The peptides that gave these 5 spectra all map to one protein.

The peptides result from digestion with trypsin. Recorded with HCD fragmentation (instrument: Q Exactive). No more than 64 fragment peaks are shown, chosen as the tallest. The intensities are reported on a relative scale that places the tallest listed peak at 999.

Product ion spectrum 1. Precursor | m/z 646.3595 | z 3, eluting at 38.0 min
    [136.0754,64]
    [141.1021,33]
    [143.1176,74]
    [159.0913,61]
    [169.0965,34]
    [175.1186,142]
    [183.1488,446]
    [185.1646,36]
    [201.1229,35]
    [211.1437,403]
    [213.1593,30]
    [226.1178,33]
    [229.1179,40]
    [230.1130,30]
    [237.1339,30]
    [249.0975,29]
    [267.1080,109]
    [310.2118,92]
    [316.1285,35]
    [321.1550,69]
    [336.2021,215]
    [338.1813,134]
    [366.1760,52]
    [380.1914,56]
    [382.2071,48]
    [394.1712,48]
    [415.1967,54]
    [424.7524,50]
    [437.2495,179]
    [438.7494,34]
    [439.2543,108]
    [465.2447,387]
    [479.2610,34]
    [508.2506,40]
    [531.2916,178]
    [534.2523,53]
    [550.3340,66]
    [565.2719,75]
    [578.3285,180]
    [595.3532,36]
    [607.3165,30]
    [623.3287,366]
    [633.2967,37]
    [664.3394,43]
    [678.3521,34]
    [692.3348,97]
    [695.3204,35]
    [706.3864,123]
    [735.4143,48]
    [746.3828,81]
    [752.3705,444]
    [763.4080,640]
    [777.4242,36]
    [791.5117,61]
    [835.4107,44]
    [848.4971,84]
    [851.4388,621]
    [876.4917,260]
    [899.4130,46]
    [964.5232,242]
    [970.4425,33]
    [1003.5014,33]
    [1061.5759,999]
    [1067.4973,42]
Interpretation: VVHEIQGIPLVEWVYR (99%)
Explained peaks: [(1061.5759, "y8"), (763.4080, "b7"), (851.4388, "y6"), (183.1488, "int. IP-CO"), (752.3705, "y5"), (211.1437, "int. IP"), (465.2447, "b4"), (623.3287, "y4"), (876.4917, "b8"), (964.5232, "y7"), (336.2021, "b3"), (578.3285, "b5"), (437.2495, "y3"), (531.2916, "y8++"), (175.1186, "y1"), (338.1813, "y2"), (706.3864, "b6"), (267.1080, "int. HE"), (439.2543, "int. PLVE"), (310.2118, "int. PLV"), (848.4971, "a8"), (746.3828, "b7-NH3"), (321.1550, "y2-NH3"), (550.3340, "a5"), (136.0754, "Y immonium"), (159.0913, "W immonium"), (380.1914, "int. HEI"), (415.1967, "int. VEW"), (366.1760, "int. VHE"), (382.2071, "b7++"), (735.4143, "a7"), (508.2506, "int. HEIQ"), (229.1179, "int. VE"), (185.1646, "int. LV-CO"), (201.1229, "int. VE-CO"), (316.1285, "int. EW"), (438.7494, "b8++"), (479.2610, "int. VHEI"), (237.1339, "int. VH"), (213.1593, "int. LV"), (249.0975, "int. HE-H2O")]

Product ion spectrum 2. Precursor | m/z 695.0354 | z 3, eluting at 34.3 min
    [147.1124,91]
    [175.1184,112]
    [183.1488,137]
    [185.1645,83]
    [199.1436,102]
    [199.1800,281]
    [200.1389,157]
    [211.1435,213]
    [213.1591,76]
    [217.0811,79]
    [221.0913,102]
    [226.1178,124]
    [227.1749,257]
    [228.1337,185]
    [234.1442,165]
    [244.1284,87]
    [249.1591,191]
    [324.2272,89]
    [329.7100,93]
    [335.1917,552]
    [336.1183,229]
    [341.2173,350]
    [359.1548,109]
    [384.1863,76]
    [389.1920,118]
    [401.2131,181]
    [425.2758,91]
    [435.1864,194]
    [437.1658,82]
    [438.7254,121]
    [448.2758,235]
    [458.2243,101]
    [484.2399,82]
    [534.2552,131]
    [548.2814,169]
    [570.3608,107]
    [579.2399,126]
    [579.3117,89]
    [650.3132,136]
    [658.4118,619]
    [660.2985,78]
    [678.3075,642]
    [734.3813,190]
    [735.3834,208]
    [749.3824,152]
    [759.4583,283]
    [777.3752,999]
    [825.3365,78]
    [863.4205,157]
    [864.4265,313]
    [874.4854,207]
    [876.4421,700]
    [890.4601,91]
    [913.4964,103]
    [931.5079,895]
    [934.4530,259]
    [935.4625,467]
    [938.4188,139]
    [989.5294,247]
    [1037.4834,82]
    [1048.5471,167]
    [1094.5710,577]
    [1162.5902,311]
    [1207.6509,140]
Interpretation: DKDGYVVVLYGDTPLITSK (99%)
Explained peaks: [(777.3752, "b7"), (931.5079, "y9"), (876.4421, "b8"), (678.3075, "b6"), (658.4118, "y6"), (1094.5710, "y10"), (335.1917, "y3"), (759.4583, "y7"), (199.1800, "int. LI-CO"), (227.1749, "int. LI"), (989.5294, "b9"), (448.2758, "y4"), (336.1183, "int. DGY"), (211.1435, "int. PL"), (874.4854, "y8"), (435.1864, "int. DGYV"), (234.1442, "y2"), (749.3824, "a7"), (1207.6509, "y11"), (183.1488, "int. PL-CO"), (650.3132, "a6"), (579.2399, "b5"), (226.1178, "b2-H2O"), (438.7254, "b8++"), (389.1920, "b7++"), (359.1548, "b3"), (913.4964, "y9-H2O"), (199.1436, "int. VV"), (221.0913, "int. GY"), (329.7100, "y6++"), (147.1124, "y1"), (425.2758, "int. TPLI"), (324.2272, "int. PLI"), (244.1284, "b2"), (185.1645, "int. VL-CO"), (437.1658, "int. YGDT"), (217.0811, "int. DT"), (660.2985, "b6-H2O"), (213.1591, "int. VL")]

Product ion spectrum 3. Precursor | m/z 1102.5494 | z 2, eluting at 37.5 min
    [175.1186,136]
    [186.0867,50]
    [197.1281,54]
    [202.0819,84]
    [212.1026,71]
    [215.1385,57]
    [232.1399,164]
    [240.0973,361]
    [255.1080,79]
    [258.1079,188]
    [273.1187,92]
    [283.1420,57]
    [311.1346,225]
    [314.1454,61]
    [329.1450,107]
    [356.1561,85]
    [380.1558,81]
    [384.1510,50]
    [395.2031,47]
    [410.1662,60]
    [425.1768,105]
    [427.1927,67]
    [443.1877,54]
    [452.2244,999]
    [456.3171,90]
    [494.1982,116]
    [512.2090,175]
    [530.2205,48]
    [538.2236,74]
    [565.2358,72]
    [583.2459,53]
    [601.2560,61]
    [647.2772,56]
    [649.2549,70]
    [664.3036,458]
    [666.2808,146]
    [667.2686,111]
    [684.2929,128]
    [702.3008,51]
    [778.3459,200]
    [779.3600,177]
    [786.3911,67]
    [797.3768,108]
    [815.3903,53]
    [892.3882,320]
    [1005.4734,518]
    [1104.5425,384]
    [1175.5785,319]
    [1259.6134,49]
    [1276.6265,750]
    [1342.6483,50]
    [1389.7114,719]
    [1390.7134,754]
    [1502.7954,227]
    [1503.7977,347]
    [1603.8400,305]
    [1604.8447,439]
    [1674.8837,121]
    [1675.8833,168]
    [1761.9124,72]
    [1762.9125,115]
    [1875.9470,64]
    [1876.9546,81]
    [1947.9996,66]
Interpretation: EQANSATIITAVLNNPDGYGR (99%)
Explained peaks: [(452.2244, "y4"), (1390.7134, "y13 M+1"), (1276.6265, "y12"), (1389.7114, "y13"), (1005.4734, "y9"), (664.3036, "y6"), (1604.8447, "y15 M+1"), (1104.5425, "y10"), (240.0973, "b2-H2O"), (1503.7977, "y14 M+1"), (892.3882, "y8"), (1175.5785, "y11"), (1603.8400, "y15"), (1502.7954, "y14"), (311.1346, "b3-H2O"), (778.3459, "y7"), (258.1079, "b2"), (512.2090, "b5-H2O"), (1675.8833, "y16 M+1"), (232.1399, "y2"), (175.1186, "y1"), (684.2929, "b7-H2O"), (1674.8837, "y16"), (1762.9125, "y17 M+1"), (797.3768, "b8-H2O"), (329.1450, "b3"), (425.1768, "b4-H2O"), (273.1187, "int. ANS"), (202.0819, "int. NS"), (1876.9546, "y18 M+1"), (255.1080, "int. ANS-H2O"), (1761.9124, "y17"), (212.1026, "int. NP"), (1875.9470, "y18"), (601.2560, "b6"), (314.1454, "int. QAN"), (215.1385, "int. TI"), (647.2772, "y6-NH3"), (197.1281, "int. TI-H2O"), (443.1877, "b4"), (815.3903, "b8"), (583.2459, "b6-H2O"), (702.3008, "b7"), (384.1510, "int. NPDG"), (186.0867, "int. AN"), (530.2205, "b5"), (395.2031, "y3")]

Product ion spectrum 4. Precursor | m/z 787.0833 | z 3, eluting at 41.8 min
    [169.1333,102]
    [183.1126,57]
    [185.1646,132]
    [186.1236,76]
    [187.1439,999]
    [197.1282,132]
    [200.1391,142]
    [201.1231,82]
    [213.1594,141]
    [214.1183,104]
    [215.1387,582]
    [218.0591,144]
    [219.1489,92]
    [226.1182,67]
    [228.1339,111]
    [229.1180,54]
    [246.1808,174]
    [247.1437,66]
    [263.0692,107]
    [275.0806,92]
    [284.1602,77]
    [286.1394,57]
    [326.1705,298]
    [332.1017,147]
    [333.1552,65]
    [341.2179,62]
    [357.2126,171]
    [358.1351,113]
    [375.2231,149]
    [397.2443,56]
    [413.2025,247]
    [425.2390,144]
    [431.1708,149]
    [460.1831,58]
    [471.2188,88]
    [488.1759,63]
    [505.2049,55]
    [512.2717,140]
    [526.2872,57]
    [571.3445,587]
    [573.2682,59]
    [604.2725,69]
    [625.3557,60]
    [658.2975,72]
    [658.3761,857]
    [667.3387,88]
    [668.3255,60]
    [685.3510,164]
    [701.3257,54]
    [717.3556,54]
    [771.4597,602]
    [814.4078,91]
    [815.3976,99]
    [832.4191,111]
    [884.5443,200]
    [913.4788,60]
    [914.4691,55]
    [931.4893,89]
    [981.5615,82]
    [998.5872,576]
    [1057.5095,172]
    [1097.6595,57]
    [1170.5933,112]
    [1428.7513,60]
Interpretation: TIIGDNAFVGC(cam)NVNLISPVEVK (99%)
Explained peaks: [(187.1439, "a2"), (658.3761, "y6"), (771.4597, "y7"), (571.3445, "y5"), (215.1387, "b2"), (998.5872, "y9"), (326.1705, "int. PVE"), (413.2025, "int. SPVE"), (884.5443, "y8"), (246.1808, "y2"), (357.2126, "y3-H2O"), (685.3510, "b7"), (375.2231, "y3"), (431.1708, "int. VGC(cam)N"), (332.1017, "int. GC(cam)N"), (218.0591, "int. GC(cam)"), (425.2390, "int. PVEV"), (200.1391, "int. NL-CO"), (197.1282, "b2-H2O"), (358.1351, "int. GDNA"), (832.4191, "b8"), (228.1339, "int. NL"), (214.1183, "int. NV"), (815.3976, "b8-NH3"), (219.1489, "int. FV-CO"), (275.0806, "int. C(cam)N"), (814.4078, "b8-H2O"), (931.4893, "b9"), (667.3387, "b7-H2O"), (981.5615, "y9-NH3"), (201.1231, "int. IS"), (284.1602, "int. SPV"), (186.1236, "int. NV-CO"), (247.1437, "int. FV"), (333.1552, "int. NAF"), (341.2179, "int. NLI"), (1428.7513, "y13"), (913.4788, "b9-H2O"), (668.3255, "b7-NH3"), (183.1126, "int. IS-H2O"), (286.1394, "int. IGD"), (1097.6595, "y10"), (397.2443, "int. ISPV"), (914.4691, "b9-NH3"), (229.1180, "int. VE")]

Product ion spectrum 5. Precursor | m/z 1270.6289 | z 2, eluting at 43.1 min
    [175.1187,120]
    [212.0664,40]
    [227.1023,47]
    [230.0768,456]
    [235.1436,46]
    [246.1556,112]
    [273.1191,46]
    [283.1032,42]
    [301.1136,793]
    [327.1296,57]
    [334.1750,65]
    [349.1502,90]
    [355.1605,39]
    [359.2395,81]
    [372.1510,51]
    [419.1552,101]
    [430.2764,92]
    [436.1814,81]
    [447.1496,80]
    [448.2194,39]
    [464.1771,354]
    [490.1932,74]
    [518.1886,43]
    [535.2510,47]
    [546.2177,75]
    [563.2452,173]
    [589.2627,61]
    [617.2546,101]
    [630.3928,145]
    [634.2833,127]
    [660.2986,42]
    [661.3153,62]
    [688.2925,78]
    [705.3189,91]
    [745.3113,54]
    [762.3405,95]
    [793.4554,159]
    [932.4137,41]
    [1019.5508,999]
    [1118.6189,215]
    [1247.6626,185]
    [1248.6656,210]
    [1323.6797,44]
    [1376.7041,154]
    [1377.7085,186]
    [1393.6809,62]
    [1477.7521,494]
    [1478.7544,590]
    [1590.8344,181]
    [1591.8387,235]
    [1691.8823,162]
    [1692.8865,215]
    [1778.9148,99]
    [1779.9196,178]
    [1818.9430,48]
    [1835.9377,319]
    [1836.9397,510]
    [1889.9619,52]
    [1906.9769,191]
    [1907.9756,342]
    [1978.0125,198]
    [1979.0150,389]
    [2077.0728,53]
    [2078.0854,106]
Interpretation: DNAYVAAGSTITEEVPEYSLAIAR (98%)
Explained peaks: [(1019.5508, "y9"), (301.1136, "b3"), (1478.7544, "y13 M+1"), (1836.9397, "y17 M+1"), (1477.7521, "y13"), (230.0768, "b2"), (1979.0150, "y19 M+1"), (464.1771, "b4"), (1907.9756, "y18 M+1"), (1835.9377, "y17"), (1591.8387, "y14 M+1"), (1692.8865, "y15 M+1"), (1118.6189, "y10"), (1248.6656, "y11 M+1"), (1978.0125, "y19"), (1906.9769, "y18"), (1377.7085, "y12 M+1"), (1247.6626, "y11"), (1590.8344, "y14"), (1779.9196, "y16 M+1"), (563.2452, "b5"), (1691.8823, "y15"), (793.4554, "y7"), (1376.7041, "y12"), (630.3928, "y6"), (634.2833, "b6"), (175.1187, "y1"), (246.1556, "y2"), (2078.0854, "y20 M+1"), (617.2546, "b6-NH3"), (1778.9148, "y16"), (762.3405, "b8"), (430.2764, "y4"), (705.3189, "b7"), (349.1502, "int. NAY"), (359.2395, "y3"), (436.1814, "a4"), (447.1496, "b4-NH3"), (688.2925, "b7-NH3"), (546.2177, "b5-NH3"), (334.1750, "int. AYV"), (661.3153, "int. PEYSLA"), (745.3113, "b8-NH3"), (2077.0728, "y20"), (1889.9619, "y18-NH3"), (227.1023, "int. PE"), (535.2510, "a5"), (273.1191, "a3"), (283.1032, "b3-H2O"), (932.4137, "b10-H2O"), (212.0664, "b2-H2O"), (448.2194, "int. NAYV")]

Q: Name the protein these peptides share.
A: Bifunctional protein GlmU (glmU, A3DIP9, Acetivibrio thermocellus).

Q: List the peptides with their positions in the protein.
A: VVHEIQGIPLVEWVYR (24-39), DKDGYVVVLYGDTPLITSK (92-110), EQANSATIITAVLNNPDGYGR (121-141), TIIGDNAFVGCNVNLISPVEVK (395-416), DNAYVAAGSTITEEVPEYSLAIAR (417-440).

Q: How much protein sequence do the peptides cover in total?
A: A total of 102 of 461 residues (22%).